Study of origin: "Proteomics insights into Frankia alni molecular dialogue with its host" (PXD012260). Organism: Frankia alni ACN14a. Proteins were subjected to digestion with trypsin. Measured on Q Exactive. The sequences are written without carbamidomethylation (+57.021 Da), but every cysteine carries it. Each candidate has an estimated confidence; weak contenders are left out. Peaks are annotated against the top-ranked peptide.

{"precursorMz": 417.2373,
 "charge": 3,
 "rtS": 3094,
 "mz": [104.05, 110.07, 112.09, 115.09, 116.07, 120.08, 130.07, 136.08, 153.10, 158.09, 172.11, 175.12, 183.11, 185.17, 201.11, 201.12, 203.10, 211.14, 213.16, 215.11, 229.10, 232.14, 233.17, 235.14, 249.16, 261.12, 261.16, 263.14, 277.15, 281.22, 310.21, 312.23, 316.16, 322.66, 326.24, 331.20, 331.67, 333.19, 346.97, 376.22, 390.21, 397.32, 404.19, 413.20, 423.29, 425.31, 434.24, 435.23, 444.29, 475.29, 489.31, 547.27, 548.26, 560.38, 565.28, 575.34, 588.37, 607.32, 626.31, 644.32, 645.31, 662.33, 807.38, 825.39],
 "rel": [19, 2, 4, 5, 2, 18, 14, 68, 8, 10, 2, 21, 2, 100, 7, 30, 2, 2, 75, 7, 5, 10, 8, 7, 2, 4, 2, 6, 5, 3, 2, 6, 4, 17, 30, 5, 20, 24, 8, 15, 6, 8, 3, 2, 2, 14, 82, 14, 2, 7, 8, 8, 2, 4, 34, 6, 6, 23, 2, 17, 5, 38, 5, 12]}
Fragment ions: y1 = 175.12, y2 = 232.14, y3 = 333.19, y4 = 434.24, y5 = 565.28, y6 = 662.33, y6^2 = 331.67, y7 = 825.39, b2 = 213.16, b3 = 326.24, b4 = 425.31, b5 = 588.37, y1-17 = 158.09, y2-17 = 215.11, y3-17 = 316.16, y5-18 = 547.27, y6-18 = 644.32, y6-18^2 = 322.66, y7-18 = 807.38, y7-18^2 = 404.19, a2 = 185.17, a4 = 397.32, a5 = 560.38, PM-28 internal = 201.11, TT internal = 203.10, PM internal = 229.10, VY-28 internal = 235.14, YP internal = 261.12, VY internal = 263.14, VLV internal = 312.23, LVY internal = 376.22, VLVY internal = 475.29, imm M = 104.05, imm R-17 = 112.09, imm Y = 136.08
Call: LVLVYPMTTGR
Reliability: firm, 99%
Alternative assignments: none in contention
Calculated monoisotopic mass: 1248.6900 Da
Error: +0.0 ppm
Explained intensity: 79%
Source protein: Anti-oxydant protein, AhpC/TSA family (FRAAL0302, Q0RTW8)
Neutral mass: 1248.690 Da
Order taken from the database: L1-V2